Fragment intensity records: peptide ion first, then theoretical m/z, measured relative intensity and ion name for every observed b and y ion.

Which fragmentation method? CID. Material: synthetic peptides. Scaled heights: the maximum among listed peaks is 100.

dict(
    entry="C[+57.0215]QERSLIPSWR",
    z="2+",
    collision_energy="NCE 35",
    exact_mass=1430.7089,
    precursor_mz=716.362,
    mass=np.array([289.0965, 331.1398, 361.1983, 386.2292, 418.1391, 444.2238, 448.2303, 507.7958, 536.2662, 545.2831, 572.3171, 574.2402, 629.3058, 636.3464, 658.3671, 661.2722, 771.4512, 774.3563, 858.4832, 887.4404, 984.4931, 1014.5844, 1071.5251, 1143.6270, 1257.6045]),
    h=np.array([7, 2, 7, 2, 5, 2, 5, 63, 2, 96, 8, 13, 5, 11, 22, 11, 13, 14, 30, 100, 2, 2, 8, 8, 20]),
    ann=["b2", "b5²⁺", "y2", "y6²⁺", "b3", "b7²⁺", "y3", "y8²⁺", "b9²⁺", "y4", "y9²⁺", "b4", "b10²⁺", "y10²⁺", "y5", "b5", "y6", "b6", "y7", "b7", "b8", "y8", "b9", "y9", "b10"]
)

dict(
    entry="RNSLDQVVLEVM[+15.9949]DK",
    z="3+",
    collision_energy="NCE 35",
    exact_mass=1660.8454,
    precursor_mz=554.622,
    mass=np.array([205.0912, 236.1373, 262.1397, 271.1513, 293.6508, 319.1467, 357.6801, 358.1833, 375.6888, 407.2143, 409.1751, 425.2230, 456.7485, 471.2674, 474.7572, 508.2436, 513.2905, 577.8118, 586.2944, 627.3461, 637.2861, 652.8420, 696.3580, 700.8638, 714.3529, 750.3702, 753.3795, 813.4213, 849.4387, 912.4897, 948.5070, 1025.5739, 1076.5657, 1154.6165, 1191.5925, 1391.7086]),
    h=np.array([1, 1, 6, 2, 1, 1, 7, 7, 20, 50, 19, 31, 71, 4, 8, 37, 45, 47, 5, 22, 70, 2, 2, 15, 22, 100, 4, 49, 43, 23, 2, 1, 1, 1, 1, 1]),
    ann=["y3²⁺", "b4²⁺", "y2", "b2", "b5²⁺", "y5²⁺", "b6²⁺", "b3", "y6²⁺", "b7²⁺", "y3", "y7²⁺", "b8²⁺", "b4", "y8²⁺", "y4", "b9²⁺", "b10²⁺", "b5", "b11²⁺", "y5", "y11²⁺", "y12²⁺", "b12²⁺", "b6", "y6", "y13²⁺", "b7", "y7", "b8", "y8", "b9", "y9", "b10", "y10", "y12"]
)

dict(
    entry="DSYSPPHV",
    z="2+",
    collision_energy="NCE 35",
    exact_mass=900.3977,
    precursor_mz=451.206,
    mass=np.array([203.0663, 225.1290, 255.1452, 268.6450, 350.1767, 352.1979, 366.1296, 392.6667, 393.6927, 449.2507, 453.1616, 536.2827, 550.2144, 647.2672, 699.3461, 784.3260, 786.3781]),
    h=np.array([22, 1, 39, 1, 33, 9, 20, 24, 3, 1, 1, 100, 1, 1, 57, 3, 1]),
    ann=["b2", "y4²⁺", "y2", "y5²⁺", "y6²⁺", "y3", "b3", "b7²⁺", "y7²⁺", "y4", "b4", "y5", "b5", "b6", "y6", "b7", "y7"]
)